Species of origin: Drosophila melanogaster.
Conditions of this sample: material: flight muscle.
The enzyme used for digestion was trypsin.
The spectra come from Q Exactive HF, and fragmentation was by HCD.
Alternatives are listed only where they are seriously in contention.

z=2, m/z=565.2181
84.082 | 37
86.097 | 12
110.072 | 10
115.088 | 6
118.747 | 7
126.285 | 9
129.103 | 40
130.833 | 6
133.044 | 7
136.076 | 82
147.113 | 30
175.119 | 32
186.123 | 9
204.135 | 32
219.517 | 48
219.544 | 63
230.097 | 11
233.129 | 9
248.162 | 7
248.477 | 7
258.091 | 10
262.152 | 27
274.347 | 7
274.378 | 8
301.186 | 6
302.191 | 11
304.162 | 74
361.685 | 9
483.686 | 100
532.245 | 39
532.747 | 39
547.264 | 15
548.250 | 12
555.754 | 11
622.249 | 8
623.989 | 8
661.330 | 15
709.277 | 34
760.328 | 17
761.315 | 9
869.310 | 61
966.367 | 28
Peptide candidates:
#1 YPC[+57.0215]SEC[+57.0215]EGK, probability 0.99
PTMs: carbamidomethylation on C3 and carbamidomethylation on C6; Chemical formula: C45H68N12O18S2; Calculated monoisotopic mass: 1128.4216 Da; Precursor mass error: +0.0 ppm; Backbone bonds with an ion: 6 of 8; Neutral mass: 1128.422 Da; Order not fixed by the main ion series: E5-E7
Peaks accounted for: {"483.686": "y_8^2", "136.076": "imm Y", "869.310": "y_7", "129.103": "y_1-H2O", "84.082": "imm K-NH3", "709.277": "y_6", "204.135": "y_2", "147.113": "y_1", "966.367": "y_8", "233.129": "a_2", "186.123": "y_2-H2O", "622.249": "y_5", "133.044": "imm C(cam)"}